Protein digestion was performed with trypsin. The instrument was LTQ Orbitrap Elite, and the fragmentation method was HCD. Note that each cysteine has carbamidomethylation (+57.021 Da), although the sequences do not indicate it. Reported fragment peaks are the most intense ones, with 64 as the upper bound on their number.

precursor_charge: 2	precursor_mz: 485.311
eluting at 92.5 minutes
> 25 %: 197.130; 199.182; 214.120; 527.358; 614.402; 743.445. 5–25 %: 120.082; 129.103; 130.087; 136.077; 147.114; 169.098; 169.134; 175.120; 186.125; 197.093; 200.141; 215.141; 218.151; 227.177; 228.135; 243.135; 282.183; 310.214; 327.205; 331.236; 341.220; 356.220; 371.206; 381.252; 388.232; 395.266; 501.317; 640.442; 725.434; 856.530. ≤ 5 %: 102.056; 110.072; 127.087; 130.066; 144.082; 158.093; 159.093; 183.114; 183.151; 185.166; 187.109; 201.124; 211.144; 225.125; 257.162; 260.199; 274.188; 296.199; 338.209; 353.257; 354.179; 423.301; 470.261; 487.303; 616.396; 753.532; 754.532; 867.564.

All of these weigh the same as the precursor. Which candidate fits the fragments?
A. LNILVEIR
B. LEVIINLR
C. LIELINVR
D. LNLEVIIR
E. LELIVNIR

LIELINVR (C). How many b and y ions does each candidate match? 4 for A, 3 for B, 9 for C, 5 for D and 6 for E.

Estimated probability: 99%
Explained peaks: imm(E) 102.056, y1-NH3 158.093, y1 175.120, a2 199.182, int(IN-CO) 200.141, int(IE-CO) 215.141, int(IE-H2O) 225.125, b2 227.177, int(IN) 228.135, int(IE) 243.135, y2-NH3 257.162, y2 274.188, b3-H2O 338.209, int(LIN) 341.220, b3 356.220, y3-NH3 371.206, y3 388.232, int(ELIN) 470.261, y4 501.317, y5 614.402, y6-H2O 725.434, y6 743.445, y7 856.530
Probably mixed in: VNLIPVIAK (2+), giving y1 147.114, b2 214.120, y2 218.151, b3 327.205, y3 331.236, y5 527.358, y6 640.442, y7 753.532